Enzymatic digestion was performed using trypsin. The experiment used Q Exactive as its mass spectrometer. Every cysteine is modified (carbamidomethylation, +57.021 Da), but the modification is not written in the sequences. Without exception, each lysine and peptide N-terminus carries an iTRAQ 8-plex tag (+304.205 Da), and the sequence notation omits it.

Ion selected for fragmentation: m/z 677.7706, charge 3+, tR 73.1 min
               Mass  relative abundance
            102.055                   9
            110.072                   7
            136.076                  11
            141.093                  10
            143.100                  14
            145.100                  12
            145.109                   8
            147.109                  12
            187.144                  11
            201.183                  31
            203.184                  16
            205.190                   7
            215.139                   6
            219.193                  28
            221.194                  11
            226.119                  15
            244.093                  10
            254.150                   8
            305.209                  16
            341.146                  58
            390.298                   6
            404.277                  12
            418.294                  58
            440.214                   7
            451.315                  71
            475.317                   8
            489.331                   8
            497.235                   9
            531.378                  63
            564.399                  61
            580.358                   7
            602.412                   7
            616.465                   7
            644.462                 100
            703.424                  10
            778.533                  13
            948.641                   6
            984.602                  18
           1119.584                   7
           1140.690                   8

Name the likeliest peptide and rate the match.
IIIPQDVGLTILK
Reliability: 99%
Runners-up: none

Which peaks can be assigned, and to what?
187.14 (internal LT-CO), 215.14 (internal LT), 226.12 (internal PQ), 244.09 (internal QD), 305.21 (tag ion), 341.15 (internal PQD), 390.30 (a1+), 418.29 (b1+), 440.21 (internal PQDV), 451.32 (y1+), 497.24 (internal PQDVG), 531.38 (b2+), 564.40 (y2+), 616.47 (a3+), 644.46 (b3+), 778.53 (y4+), 948.64 (y6+), 984.60 (b6+), 1140.69 (b8+)